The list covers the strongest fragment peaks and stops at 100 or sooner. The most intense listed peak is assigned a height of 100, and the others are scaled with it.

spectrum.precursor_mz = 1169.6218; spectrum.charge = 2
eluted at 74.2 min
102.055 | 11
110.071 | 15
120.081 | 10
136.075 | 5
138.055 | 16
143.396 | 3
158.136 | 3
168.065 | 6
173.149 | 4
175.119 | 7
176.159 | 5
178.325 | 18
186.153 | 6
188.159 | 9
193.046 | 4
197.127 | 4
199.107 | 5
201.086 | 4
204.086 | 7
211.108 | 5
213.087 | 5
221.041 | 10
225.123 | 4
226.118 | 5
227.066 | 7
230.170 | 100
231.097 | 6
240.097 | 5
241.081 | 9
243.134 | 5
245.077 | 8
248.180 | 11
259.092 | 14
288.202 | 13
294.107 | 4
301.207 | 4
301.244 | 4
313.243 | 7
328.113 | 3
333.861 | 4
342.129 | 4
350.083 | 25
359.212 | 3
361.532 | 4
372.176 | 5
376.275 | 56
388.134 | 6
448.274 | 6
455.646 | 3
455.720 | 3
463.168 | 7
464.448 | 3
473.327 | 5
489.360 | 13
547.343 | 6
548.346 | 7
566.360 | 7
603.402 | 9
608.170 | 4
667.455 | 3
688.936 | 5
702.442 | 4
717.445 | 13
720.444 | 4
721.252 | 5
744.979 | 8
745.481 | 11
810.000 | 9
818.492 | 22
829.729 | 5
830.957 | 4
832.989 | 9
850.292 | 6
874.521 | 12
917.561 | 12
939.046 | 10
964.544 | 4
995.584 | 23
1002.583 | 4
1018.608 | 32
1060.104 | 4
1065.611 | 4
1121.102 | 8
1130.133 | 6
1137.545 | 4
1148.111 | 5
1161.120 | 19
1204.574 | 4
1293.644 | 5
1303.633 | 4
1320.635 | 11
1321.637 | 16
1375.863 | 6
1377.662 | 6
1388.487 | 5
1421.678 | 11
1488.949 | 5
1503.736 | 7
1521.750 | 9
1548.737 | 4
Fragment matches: y_1 +K(tmt) at 376.275, y_2 +L at 489.360, y_3 +N at 603.402, y_4 +N at 717.445, y_5 +T at 818.492, y_6 +V at 917.561, y_7 +T at 1018.608, y_8 +K(tmt) at 1375.863, y_9 +L at 1488.949, y_9^2 at 744.979, b_2 +C(mmts)A at 221.041, b_3 +E at 350.083, b_4 +L at 463.168, b_6 +EE at 721.252, b_7 +E at 850.292, b_9 +LK(tmt) at 1320.635, b_10 +T at 1421.678, b_11-NH3 at 1503.736, a_2 at 193.046, int. ELE at 372.176, int. EEE at 388.134, immonium E at 102.055, tag ion at 230.170, y_9^2 iso1 at 745.481, b_9 iso1 at 1321.637
Plausible peptides: {"C(mmts)AELEEELK(tmt)TVTNNLK(tmt)": "99%"}
Modified residues: methylthio (MMTS) blocking on C1, a TMT 6/10/11-plex tag on K9 and a TMT 6/10/11-plex tag on K16
Elemental formula: C94[13C]8H174N22[15N]2O33S2
Precursor mass error: -1.5 ppm
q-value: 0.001
From protein: Tropomyosin alpha-1 chain (Tpm1, P58771)
Location: 190-205
Neutral mass: 2337.229 Da

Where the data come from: Species of origin: Mus musculus. Sample details: strain: C57BL/6J; material: quadriceps muscle; extract: TiO2 phosphopeptide enrichment (acetyl-lysine flow-through); sex: female; mixed groups: young, aged, aged + Corylin, pooled reference. Digested with trypsin. Source instrument: Orbitrap Fusion Lumos.